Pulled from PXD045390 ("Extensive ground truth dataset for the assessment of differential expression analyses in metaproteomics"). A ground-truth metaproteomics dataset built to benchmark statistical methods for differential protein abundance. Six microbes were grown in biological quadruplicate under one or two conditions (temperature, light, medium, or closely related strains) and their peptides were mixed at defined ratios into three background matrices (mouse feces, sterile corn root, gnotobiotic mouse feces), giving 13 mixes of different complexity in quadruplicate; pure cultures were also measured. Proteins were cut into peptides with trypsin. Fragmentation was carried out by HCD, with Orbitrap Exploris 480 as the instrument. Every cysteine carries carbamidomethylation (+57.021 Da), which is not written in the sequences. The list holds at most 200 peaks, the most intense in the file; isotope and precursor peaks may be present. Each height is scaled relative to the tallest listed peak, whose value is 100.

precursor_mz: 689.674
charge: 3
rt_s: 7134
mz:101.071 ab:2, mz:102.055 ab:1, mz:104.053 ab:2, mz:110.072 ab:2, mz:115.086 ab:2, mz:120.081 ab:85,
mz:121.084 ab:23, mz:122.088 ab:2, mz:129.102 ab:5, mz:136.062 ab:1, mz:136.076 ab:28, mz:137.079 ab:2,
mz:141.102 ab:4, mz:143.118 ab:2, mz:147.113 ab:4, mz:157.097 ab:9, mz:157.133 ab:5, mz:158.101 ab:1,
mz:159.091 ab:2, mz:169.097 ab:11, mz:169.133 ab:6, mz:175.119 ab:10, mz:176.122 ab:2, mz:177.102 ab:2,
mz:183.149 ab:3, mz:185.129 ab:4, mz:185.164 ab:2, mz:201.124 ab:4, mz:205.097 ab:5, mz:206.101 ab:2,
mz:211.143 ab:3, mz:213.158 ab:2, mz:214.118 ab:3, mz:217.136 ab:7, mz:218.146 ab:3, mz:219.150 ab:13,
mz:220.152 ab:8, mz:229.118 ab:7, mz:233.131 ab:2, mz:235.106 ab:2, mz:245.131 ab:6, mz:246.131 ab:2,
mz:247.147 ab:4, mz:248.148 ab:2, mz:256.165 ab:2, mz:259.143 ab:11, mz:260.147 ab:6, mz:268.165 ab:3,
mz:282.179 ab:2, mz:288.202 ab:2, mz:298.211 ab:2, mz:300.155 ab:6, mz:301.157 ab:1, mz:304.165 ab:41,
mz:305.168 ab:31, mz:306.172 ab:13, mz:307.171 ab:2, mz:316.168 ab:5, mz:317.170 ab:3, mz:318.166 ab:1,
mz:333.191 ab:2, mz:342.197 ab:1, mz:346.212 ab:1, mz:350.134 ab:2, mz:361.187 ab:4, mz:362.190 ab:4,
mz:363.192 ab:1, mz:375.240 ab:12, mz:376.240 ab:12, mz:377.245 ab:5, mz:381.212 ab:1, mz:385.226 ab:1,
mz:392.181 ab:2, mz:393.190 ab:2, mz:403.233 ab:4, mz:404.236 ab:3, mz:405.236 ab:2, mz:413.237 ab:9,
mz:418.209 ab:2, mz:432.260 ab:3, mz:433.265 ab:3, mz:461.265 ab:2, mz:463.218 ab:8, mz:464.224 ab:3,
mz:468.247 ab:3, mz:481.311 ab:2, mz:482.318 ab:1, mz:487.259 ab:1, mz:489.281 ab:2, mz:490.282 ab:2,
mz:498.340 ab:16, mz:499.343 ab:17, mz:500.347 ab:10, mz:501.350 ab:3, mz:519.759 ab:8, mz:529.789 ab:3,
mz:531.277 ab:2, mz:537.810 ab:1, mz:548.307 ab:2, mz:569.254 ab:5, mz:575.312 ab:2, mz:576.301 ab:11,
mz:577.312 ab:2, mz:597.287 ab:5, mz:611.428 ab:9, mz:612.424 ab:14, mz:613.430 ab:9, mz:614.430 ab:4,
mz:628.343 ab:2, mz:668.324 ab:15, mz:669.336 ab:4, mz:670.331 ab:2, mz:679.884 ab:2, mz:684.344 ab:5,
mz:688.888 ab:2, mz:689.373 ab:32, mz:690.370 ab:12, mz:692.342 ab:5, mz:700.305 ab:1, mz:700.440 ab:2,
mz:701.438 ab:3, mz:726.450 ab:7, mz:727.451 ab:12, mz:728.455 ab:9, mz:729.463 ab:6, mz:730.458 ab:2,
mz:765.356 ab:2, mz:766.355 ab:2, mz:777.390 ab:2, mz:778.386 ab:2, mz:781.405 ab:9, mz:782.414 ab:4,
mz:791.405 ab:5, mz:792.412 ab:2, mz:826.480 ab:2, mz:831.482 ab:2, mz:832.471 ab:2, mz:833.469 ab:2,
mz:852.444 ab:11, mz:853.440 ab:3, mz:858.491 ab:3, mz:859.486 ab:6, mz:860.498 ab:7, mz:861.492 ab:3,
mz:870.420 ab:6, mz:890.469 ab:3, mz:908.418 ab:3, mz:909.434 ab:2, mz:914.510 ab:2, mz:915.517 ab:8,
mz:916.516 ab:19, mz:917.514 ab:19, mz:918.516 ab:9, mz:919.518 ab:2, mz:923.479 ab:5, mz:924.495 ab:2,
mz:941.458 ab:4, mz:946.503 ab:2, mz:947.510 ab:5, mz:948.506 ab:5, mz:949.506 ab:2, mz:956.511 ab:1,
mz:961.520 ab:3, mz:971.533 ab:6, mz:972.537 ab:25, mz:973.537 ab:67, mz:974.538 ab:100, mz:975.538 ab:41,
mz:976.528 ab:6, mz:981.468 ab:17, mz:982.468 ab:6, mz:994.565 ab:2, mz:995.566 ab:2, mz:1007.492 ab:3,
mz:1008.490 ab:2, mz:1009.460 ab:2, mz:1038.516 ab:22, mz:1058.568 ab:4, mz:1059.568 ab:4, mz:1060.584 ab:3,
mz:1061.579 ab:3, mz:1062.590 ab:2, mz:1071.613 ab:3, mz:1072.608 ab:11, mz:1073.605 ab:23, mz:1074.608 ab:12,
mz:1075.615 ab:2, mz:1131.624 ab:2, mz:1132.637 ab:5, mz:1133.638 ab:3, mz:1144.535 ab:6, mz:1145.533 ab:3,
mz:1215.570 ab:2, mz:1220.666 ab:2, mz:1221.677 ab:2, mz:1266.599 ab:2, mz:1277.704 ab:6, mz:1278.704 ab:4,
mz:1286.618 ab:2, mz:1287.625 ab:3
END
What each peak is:
- 102.055: imm E
- 104.053: imm M
- 129.102: y1-H2O
- 136.076: imm Y
- 137.079: imm Y iso1
- 141.102: a2
- 147.113: y1
- 169.097: b2
- 201.124: y2-NH3
- 218.146: y2
- 282.179: b3
- 381.212: y3
- 418.209: y8-NH3++
- 468.247: y4
- 597.287: y5
- 668.324: y6
- 777.390: b8-H2O
- 781.405: y7
- 782.414: y7 iso1
- 852.444: y8
- 853.440: y8 iso1
- 923.479: y9
- 941.458: y18-NH3++
- 981.468: b10
- 982.468: b10 iso1
- 1144.535: b11
- 1145.533: b11 iso1
- 1215.570: b12
- 1286.618: b13
- 1287.625: b13 iso1
Candidate: APLMPLGDADYAALAESYAK (90%)
Modified residues: none
Chemical formula: C93H143N21O30S
Monoisotopic mass: 2066.0030 Da
Matched intensity: 13%
Cleavages seen: 12 of 19
Measured neutral mass: 2066.000 Da